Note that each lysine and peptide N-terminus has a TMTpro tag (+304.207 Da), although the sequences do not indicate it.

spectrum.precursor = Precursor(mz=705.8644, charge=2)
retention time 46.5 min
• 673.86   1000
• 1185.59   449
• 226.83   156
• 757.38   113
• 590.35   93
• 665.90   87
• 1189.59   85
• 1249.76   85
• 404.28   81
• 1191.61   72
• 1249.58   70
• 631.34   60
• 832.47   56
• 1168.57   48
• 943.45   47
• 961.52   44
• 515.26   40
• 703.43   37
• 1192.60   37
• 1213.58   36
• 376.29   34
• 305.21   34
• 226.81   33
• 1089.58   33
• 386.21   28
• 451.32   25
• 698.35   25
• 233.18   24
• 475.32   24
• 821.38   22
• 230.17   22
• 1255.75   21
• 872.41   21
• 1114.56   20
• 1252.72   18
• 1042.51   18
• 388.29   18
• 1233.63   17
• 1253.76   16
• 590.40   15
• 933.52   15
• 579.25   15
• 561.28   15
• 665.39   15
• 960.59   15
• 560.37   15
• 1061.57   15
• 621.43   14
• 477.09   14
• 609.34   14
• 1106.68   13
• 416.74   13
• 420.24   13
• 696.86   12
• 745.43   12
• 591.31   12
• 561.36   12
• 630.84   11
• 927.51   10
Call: VADLEEQM[+15.9949]R
Assignment confidence: 90%
Modifications: oxidation on M8; Formula: C52[13C]7H100N14[15N]2O21S; Mass error: -0.2 ppm; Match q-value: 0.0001; Protein match: Uncharacterized protein (Bd0635, Q6MQ49); Stretches of unproven order: M8-R9
Assigned peaks:
579.25 → y4
821.38 → y6 +LE
404.28 → b1 +V
475.32 → b2 +A
590.35 → b3 +D
703.43 → b4 +L
832.47 → b5 +E
961.52 → b6 +E
1089.58 → b7 +Q
386.21 → y3-CH4SO
515.26 → y4-CH4SO
757.38 → y6-CH4SO
872.41 → y7-CH4SO
943.45 → y8-CH4SO
376.29 → a1
933.52 → a6
1061.57 → a7
673.86 → precursor-CH4SO(2+)
696.86 → precursor-H2O(2+)
305.21 → whole tag

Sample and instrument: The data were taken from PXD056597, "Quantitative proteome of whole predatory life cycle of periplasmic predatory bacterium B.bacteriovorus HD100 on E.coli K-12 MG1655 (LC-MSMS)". The sample comes from Bdellovibrio bacteriovorus HD100. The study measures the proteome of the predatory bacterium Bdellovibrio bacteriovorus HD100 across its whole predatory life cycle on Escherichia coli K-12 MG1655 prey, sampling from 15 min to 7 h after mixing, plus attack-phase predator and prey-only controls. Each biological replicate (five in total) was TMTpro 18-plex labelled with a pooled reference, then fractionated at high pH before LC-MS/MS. Sample details: strain: HD100 and K-12 MG1655; material: cell pellet; genotype: wild type; medium: Ca/HEPES buffer. The proteins had been digested by trypsin. Spectra were acquired on Orbitrap Fusion Lumos.